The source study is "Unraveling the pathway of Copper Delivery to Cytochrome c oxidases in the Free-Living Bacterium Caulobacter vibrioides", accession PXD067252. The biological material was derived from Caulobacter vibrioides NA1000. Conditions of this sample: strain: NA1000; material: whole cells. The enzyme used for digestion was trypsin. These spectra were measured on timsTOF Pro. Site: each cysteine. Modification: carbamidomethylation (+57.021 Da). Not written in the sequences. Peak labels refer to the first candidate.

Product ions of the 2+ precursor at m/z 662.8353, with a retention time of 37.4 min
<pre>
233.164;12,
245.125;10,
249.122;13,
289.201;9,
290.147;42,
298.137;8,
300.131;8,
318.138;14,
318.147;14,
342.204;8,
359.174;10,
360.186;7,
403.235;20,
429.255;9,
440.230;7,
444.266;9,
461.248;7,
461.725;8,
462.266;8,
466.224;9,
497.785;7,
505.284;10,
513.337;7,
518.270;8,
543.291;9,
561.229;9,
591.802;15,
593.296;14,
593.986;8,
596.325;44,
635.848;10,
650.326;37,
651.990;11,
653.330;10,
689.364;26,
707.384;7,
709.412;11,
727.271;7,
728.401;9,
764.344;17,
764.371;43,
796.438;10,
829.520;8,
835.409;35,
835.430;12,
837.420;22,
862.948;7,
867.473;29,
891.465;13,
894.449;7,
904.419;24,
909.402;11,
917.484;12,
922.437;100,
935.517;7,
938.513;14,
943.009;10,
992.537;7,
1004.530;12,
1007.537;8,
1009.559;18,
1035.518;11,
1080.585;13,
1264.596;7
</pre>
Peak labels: y5 (593.296) | y6 +G (650.326) | y7 +N (764.371) | y8 +A (835.409) | y9 +S (922.437) | y9^2 (461.725) | y10 +L (1035.518) | y10^2 (518.270) | y11^2 +F (591.802) | b3 +AAF (290.147) | b4 +L (403.235) | y9-H2O (904.419) | b6-H2O (543.291)
Peptide call: AAFLSANGFGDVR (confidence 99%)
Mods: none; Calculated monoisotopic mass: 1323.6571 Da; Error: -0.8 ppm; Bond coverage: 7 of 12; Residues the ladder does not order: F9-R13
Likely also present: FTSFEPEAAAAASLGQVHR [z=3] - b2 (249.122) | y5 (596.325) | y6 (709.412) | y7 (796.438) | b8 (909.402) | y9 (938.513) | y10 (1009.559)